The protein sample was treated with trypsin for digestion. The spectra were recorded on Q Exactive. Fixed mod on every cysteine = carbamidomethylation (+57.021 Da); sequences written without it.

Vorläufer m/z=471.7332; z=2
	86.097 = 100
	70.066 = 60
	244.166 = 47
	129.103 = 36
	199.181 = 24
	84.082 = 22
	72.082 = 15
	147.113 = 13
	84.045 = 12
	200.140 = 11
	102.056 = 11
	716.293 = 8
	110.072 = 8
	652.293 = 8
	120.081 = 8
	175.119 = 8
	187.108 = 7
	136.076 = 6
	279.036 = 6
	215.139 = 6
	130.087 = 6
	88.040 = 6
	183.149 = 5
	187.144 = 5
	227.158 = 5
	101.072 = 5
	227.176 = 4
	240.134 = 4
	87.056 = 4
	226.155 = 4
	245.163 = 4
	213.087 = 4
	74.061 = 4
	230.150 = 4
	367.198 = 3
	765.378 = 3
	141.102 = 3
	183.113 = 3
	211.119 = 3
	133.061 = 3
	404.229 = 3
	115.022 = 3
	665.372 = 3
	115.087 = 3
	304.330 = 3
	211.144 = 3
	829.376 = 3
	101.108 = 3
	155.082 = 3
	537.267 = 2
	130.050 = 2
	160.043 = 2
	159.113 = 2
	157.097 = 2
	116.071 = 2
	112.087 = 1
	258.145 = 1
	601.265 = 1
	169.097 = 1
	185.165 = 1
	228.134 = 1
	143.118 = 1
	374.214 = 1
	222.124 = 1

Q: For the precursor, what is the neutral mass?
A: Neutral mass = 2 × (m/z − 1.00728) = 941.452 Da.

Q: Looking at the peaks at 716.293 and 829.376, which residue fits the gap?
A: The gap comes to 113.083. The residue that fits is leucine or isoleucine (L/I), residue mass 113.084.

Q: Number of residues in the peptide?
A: A total of 8 residues.

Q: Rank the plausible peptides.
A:
1. LLDSM(ox)GYK: very high

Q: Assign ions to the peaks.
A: 84.082 is imm. K-NH3, 86.097 is imm. L/I, 88.040 is imm. D, 101.108 is imm. K, 129.103 is y1-H2O, 130.087 is y1-NH3, 136.076 is imm. Y, 147.113 is y1, 199.181 is a2, 227.176 is b2, 367.198 is y3, 537.267 is y5-CH4SO, 601.265 is y5, 652.293 is y6-CH4SO, 716.293 is y6, 765.378 is y7-CH4SO, 829.376 is y7

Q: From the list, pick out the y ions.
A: y1, y3, y5, y6 and y7.

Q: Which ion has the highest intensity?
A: m/z 86.097 represents imm. L/I, namely the immonium ion of leucine or isoleucine.

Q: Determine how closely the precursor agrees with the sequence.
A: Taking 471.7337 as the calculated m/z, the error equals -1.0 ppm.